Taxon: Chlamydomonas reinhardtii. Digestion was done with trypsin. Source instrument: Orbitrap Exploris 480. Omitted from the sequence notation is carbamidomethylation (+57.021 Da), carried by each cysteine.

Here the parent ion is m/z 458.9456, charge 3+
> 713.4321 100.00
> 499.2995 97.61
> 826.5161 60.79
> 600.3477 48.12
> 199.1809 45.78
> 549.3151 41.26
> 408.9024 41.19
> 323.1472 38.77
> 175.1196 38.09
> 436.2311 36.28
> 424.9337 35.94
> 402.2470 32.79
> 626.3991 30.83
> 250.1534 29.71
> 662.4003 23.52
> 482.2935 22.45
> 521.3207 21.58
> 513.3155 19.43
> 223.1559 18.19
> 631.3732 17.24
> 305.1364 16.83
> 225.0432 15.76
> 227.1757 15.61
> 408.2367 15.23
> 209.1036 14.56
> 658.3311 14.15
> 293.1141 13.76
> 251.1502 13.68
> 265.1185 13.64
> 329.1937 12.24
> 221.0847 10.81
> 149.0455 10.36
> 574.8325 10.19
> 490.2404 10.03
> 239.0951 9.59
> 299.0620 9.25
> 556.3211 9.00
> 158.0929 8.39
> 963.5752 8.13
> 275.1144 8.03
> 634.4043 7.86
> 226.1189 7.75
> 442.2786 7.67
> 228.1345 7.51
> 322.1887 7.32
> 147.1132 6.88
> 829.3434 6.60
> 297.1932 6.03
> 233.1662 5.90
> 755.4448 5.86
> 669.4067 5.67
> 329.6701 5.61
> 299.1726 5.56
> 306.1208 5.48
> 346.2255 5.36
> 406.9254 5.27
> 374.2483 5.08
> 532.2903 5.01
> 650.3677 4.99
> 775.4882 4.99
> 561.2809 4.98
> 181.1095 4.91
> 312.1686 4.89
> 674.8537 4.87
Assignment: ILNAHIITPGAVR
Assignment confidence: 99%
PTMs: none | Formula: C62H107N19O16 | Calculated monoisotopic mass: 1373.8143 Da | Explained intensity: 67% | Cleavages seen: 9 of 12 | Protein's organism: Chlamydomonas reinhardtii | Precursor neutral mass: 1373.815 Da
Peaks accounted for: y1-NH3 at 158.0929 | y1 at 175.1196 | int. AH-CO at 181.1095 | a2 at 199.1809 | int. AH at 209.1036 | int. HI-CO at 223.1559 | int. PGA at 226.1189 | b2 at 227.1757 | int. LN at 228.1345 | y5++ at 250.1534 | int. HI at 251.1502 | int. LNA at 299.1726 | int. AHI at 322.1887 | int. NAH at 323.1472 | y4 at 402.2470 | int. LNAH at 436.2311 | y9++ at 482.2935 | y5 at 499.2995 | a5 at 521.3207 | b5-NH3 at 532.2903 | b5 at 549.3151 | y11++ at 574.8325 | y6 at 600.3477 | y12++ at 631.3732 | a6 at 634.4043 | b6 at 662.4003 | y7 at 713.4321 | b7 at 775.4882 | y8 at 826.5161 | y9 at 963.5752